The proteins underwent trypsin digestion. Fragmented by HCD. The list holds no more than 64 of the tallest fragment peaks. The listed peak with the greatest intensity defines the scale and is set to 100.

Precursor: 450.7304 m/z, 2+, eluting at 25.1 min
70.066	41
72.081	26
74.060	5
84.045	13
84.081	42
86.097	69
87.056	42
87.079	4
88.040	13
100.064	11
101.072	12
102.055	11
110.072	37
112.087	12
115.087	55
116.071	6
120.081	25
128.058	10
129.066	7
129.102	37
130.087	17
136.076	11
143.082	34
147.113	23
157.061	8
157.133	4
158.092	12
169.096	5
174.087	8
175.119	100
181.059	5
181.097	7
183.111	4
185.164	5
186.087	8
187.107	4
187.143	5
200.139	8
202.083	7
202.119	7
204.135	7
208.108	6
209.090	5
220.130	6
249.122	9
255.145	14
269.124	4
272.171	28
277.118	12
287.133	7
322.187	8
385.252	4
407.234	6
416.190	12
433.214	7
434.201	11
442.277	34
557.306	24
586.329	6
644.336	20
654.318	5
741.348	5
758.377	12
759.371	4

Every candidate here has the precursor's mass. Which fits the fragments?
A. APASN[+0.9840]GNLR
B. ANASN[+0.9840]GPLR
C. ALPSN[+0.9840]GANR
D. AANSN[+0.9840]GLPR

D, namely AANSN[+0.9840]GLPR.

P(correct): 99%
Assignments:
| m/z | ion |
|---|---|
| 175.119 | y1+ |
| 272.171 | y2+ |
| 385.252 | y3+ |
| 442.277 | y4+ |
| 557.306 | y5+ |
| 644.336 | y6+ |
| 758.377 | y7+ |
| 143.082 | b2+ |
| 158.092 | y1-NH3+ |
| 255.145 | y2-NH3+ |
| 741.348 | y7-NH3+ |
| 115.087 | a2+ |
| 174.087 | int. NS-CO |
| 186.087 | int. AN |
| 202.083 | int. NS |
| 70.066 | imm(P) |
| 86.097 | imm(L/I) |
| 87.056 | imm(N) |
| 112.087 | imm(R-NH3) |